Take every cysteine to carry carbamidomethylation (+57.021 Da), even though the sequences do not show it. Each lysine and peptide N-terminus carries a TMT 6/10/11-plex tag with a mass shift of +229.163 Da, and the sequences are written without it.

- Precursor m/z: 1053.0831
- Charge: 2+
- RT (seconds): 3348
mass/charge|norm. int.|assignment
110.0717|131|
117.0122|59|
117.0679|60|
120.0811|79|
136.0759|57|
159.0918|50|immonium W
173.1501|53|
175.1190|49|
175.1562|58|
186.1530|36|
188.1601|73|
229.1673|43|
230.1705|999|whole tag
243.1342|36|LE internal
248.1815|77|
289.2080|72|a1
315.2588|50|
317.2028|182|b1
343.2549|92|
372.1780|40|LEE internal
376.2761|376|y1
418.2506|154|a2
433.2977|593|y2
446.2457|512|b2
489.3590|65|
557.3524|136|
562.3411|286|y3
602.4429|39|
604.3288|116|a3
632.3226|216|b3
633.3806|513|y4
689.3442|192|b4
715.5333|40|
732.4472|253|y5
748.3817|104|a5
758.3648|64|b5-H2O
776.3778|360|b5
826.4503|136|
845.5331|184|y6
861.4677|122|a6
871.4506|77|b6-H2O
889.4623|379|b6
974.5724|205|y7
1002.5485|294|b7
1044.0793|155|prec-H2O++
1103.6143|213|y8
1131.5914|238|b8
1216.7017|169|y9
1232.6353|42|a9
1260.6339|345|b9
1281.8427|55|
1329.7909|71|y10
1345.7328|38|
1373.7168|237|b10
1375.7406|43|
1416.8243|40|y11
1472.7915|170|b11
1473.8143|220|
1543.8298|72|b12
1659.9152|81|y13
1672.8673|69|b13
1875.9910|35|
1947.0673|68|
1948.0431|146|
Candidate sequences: {"SEWGSLLEELVAEGK": "secure, 99%"}
Monoisotopic mass: 2104.1458 Da
Precursor mass error: +2.8 ppm
Matched intensity: 81%
Bond coverage: 14 of 14
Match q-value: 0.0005
Protein's organism: Homo sapiens
Observed mass: 2104.152 Da

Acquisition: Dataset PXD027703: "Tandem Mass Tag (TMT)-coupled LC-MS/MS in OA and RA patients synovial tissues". Organism: Homo sapiens. Conditions of this sample: run type: fraction series; material: synovial tissue; mixed groups: rheumatoid arthritis pools and osteoarthritis pools; extract: high pH reversed-phase peptide fraction. The enzyme used for digestion was trypsin. Fragmentation by HCD; spectra measured on Q Exactive.